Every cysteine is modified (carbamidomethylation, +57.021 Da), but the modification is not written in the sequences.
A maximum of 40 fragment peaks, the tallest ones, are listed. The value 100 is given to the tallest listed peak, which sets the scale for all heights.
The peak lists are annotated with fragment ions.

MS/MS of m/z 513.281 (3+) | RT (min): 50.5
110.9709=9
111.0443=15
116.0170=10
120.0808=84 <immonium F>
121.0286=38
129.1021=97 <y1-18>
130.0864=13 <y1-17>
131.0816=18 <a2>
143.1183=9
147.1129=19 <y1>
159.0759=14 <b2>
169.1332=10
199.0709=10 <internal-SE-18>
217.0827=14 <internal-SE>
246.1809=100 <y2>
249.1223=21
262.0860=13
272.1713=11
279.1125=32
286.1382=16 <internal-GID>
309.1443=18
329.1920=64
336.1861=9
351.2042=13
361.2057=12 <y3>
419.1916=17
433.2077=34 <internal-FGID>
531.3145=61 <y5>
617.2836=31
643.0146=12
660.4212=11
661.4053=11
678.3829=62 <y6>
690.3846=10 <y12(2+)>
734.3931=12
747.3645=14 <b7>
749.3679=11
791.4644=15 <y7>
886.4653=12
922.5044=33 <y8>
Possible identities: {"ASESLKMIFGIDVK": "99%"}
Mods: none; Chemical formula: C69H116N16O21S; Monoisotopic mass: 1536.8222 Da; Matched intensity: 62%; Backbone bonds with an ion: 8 of 13; From protein: Melanoma-associated antigen 4 (MAGEA4, P43358); Position in protein: 155-168; Neutral mass: 1536.821 Da

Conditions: The sample analysed here came from Homo sapiens. The proteins had been digested by trypsin. Ion dissociation was performed by HCD.